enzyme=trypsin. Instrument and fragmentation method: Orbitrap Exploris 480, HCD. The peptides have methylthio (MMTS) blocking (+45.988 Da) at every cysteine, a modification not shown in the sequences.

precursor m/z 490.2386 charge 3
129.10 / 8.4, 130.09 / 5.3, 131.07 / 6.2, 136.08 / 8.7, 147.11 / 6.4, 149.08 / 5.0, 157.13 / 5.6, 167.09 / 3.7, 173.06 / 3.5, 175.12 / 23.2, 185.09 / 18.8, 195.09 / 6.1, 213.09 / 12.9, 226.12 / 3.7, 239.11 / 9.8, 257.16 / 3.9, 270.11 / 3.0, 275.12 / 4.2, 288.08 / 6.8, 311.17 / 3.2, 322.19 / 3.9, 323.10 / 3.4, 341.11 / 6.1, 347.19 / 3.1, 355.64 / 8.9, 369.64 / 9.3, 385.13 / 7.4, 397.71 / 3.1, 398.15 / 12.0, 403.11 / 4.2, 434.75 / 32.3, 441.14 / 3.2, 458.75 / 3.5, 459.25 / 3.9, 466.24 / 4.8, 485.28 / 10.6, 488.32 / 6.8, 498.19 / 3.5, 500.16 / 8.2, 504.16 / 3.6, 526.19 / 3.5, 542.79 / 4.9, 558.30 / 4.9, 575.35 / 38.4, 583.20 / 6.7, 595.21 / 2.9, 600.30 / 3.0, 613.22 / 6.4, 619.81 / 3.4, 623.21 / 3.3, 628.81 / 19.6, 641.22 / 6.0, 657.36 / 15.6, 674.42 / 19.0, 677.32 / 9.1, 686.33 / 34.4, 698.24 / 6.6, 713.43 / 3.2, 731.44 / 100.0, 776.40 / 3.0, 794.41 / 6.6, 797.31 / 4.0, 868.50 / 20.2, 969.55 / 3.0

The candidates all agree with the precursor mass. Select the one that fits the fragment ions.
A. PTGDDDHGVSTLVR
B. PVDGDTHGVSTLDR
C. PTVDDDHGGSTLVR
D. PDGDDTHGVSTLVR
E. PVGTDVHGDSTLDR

D, sequence PDGDDTHGVSTLVR.

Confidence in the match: very strong
Annotated peaks: int HG-CO (167.09); int DG (173.06); y1 (175.12); a2 (185.09); int HG (195.09); b2 (213.09); int TH (239.11); y2-NH3 (257.16); b3 (270.11); int DGD (288.08); b7(2+) (369.64); b4 (385.13); b8(2+) (398.15); int DGDD (403.11); y8(2+) (434.75); y9(2+) (485.28); y4 (488.32); b5 (500.16); y10(2+) (542.79); y5 (575.35); b6-H2O (583.20); y11(2+) (600.30); y12-H2O(2+) (619.81); y12(2+) (628.81); y6 (674.42); y13-H2O(2+) (677.32); y13(2+) (686.33); y7-H2O (713.43); y7 (731.44); y8 (868.50); y9 (969.55)